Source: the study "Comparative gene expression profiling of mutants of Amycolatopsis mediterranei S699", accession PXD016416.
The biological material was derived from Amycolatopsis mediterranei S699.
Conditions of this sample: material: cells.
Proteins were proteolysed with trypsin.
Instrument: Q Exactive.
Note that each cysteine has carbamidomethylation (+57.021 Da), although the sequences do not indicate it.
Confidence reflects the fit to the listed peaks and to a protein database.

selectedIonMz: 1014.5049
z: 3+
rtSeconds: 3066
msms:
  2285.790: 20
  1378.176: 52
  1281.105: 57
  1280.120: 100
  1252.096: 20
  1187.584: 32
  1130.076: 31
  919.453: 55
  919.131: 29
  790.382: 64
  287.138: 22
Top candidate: AGASPVGQDTGLAEIRDTVEQGVPGFEGQR (0.60)
Observed mass: 3040.493 Da
Ion assignments: 790.38 = y7, 1130.08 = y21²⁺, 1187.58 = y22²⁺ +D, 1280.12 = y24²⁺ +GQ, 1378.18 = y26²⁺ +PV, 287.14 = b4